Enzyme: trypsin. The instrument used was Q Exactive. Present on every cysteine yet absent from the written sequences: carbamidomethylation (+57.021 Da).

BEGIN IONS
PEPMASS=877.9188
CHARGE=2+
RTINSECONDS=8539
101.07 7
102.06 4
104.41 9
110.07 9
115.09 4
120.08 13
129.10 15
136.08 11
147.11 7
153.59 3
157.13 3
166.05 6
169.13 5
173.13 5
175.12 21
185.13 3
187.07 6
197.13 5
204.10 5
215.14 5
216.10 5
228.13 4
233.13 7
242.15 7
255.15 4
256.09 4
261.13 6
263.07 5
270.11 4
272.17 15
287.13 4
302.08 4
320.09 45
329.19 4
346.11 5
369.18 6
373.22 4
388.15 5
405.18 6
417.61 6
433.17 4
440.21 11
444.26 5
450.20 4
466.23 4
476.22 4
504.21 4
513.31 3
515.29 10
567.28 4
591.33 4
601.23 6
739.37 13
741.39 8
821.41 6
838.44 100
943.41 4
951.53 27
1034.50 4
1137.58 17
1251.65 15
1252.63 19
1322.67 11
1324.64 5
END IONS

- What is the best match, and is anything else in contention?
  1. GDM(+15.99)LANGELPPEAATPR [very high, 99%]

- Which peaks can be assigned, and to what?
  {"175.12": "y1", "272.17": "y2", "373.22": "y3", "444.26": "y4", "515.29": "y5", "741.39": "y7", "838.44": "y8", "951.53": "y9", "1137.58": "y11", "1322.67": "y13", "320.09": "b3", "433.17": "b4", "504.21": "b5", "255.15": "y2-NH3", "821.41": "y8-NH3", "256.09": "b3-CH4SO", "302.08": "b3-H2O", "369.18": "b4-CH4SO", "440.21": "b5-CH4SO", "601.23": "b6-NH3", "405.18": "a4", "476.22": "a5", "157.13": "internal-LA-CO", "185.13": "internal-LA", "187.07": "internal-GE", "233.13": "internal-M(+15.99)L-CO", "261.13": "internal-M(+15.99)L", "263.07": "internal-DM(+15.99)", "466.23": "internal-PPEAA", "102.06": "Imm-E"}

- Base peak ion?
  At m/z 838.44 the ion is y8, which denotes the last 8 residues (PPEAATPR), charge 1+.

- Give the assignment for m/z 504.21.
  m/z 504.21 is assigned as b5, that is, the first 5 residues (GDMLA), charge 1+.

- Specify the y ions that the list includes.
  y1, y2, y3, y4, y5, y7, y8, y9, y11 and y13.